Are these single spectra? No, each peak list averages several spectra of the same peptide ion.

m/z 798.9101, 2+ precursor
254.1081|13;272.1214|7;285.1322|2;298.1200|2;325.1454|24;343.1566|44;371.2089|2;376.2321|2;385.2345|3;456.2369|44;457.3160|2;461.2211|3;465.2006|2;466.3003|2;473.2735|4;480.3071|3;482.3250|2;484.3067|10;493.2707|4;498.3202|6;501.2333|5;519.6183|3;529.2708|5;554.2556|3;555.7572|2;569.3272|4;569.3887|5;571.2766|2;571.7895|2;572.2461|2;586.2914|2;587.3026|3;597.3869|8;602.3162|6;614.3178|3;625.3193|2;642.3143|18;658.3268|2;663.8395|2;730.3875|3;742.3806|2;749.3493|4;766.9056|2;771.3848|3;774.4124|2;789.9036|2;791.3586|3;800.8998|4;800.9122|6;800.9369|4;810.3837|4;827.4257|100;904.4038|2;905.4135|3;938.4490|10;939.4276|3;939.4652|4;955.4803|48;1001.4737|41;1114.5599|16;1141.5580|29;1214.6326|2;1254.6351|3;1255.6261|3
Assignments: 473.2735 (y4) | 602.3162 (y5 +E) | 827.4257 (y7 +PQ) | 955.4803 (y8 +Q) | 1141.5580 (y9 +W) | 571.2766 (y9^2) | 1254.6351 (y10 +L) | 742.3806 (y13^2 +ASA) | 272.1214 (b3 +(+42.01)-AAS) | 343.1566 (b4 +A) | 456.2369 (b5 +L) | 642.3143 (b6 +W) | 810.3837 (y7-NH3) | 938.4490 (y8-NH3) | 254.1081 (b3-H2O) | 325.1454 (b4-H2O) | 614.3178 (a6) | 789.9036 (p-H2O^2) | 939.4652 (y8-NH3 13C) | 1255.6261 (y10 13C)
Possible peptides:
  (+42.01)-AASALWQPQEQGLR (confidence 99%)
Modifications: acetylation on the N-terminus
Calculated mass: 1595.8056 Da
Share of listed intensity explained: 65%
Backbone bonds with an ion: 8 of 13
Order not shown by the fragments: A2-S3, P8-Q9, Q11-R14

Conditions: The sample was prepared from Zea mays. Precursor fragmentation: CID.